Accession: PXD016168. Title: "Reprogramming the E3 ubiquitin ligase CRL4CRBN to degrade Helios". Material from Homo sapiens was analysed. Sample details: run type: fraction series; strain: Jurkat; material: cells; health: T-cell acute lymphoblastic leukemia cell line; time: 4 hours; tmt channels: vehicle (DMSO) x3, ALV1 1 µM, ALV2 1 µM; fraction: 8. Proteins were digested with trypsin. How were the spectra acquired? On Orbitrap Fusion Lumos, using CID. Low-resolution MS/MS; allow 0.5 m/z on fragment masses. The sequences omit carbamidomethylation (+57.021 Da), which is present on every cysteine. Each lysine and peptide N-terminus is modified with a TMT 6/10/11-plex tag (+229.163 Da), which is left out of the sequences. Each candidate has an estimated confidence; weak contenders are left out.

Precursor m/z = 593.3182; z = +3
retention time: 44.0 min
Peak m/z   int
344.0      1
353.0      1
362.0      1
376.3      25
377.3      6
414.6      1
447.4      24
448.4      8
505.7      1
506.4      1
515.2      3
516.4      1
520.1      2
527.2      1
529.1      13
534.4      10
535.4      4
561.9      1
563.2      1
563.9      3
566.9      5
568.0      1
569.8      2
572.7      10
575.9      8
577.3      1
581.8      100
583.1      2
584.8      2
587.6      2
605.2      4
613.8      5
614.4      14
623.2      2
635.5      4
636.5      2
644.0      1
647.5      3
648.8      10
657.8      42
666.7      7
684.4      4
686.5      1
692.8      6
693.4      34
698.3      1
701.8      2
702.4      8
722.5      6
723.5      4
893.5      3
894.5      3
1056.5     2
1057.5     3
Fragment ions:
mz,ion
376.3,y1 +K
447.4,y2 +A
534.4,y3 +S
635.5,y4 +T
693.4,y11 2+
893.5,b6
572.7,b8 2+ +YS
684.4,y11-H2O 2+
657.8,b10-H2O 2+
529.1,y8 2+ or b7 2+
377.3,y1 isotope
448.4,y2 isotope
535.4,y3 isotope
636.5,y4 isotope
Call: YTVENGYSTSAK
Match confidence: firm
Competing matches: -
Elemental formula: C73[13C]8H126N16[15N]2O26
Calculated monoisotopic mass: 1776.9300 Da
Precursor mass error: +1.6 ppm
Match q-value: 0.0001
Protein: DNA polymerase delta catalytic subunit (POLD1, P28340)
Position in protein: 739-750
Order not fixed by the main ion series: T2-G6, Y7-S8